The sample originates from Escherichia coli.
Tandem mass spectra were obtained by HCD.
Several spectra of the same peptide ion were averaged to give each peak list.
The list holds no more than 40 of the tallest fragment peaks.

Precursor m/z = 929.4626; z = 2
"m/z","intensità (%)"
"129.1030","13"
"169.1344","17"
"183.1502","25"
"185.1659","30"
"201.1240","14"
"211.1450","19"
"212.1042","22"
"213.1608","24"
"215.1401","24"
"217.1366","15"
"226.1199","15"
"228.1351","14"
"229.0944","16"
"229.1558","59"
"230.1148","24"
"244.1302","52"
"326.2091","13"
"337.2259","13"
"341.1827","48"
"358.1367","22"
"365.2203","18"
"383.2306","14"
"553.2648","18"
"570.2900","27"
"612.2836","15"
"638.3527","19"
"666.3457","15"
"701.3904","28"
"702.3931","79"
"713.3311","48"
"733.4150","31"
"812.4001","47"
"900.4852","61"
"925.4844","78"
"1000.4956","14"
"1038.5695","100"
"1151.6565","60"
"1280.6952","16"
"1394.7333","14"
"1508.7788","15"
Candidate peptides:
1) VLNNEIILVT[Phospho]C[Carbamidomethyl]GSAFK - tentative
2) VLNNEIILVTC[Carbamidomethyl]GS[Phospho]AFK - doubtful
The fragments leave the site open.
Ion assignments, taking the likeliest candidate: 365.2203 (y3), 213.1608 (b2), 570.2900 (b5), 129.1030 (y1-H2O), 553.2648 (b5-NH3), 666.3457 (b6-NH3), 185.1659 (a2)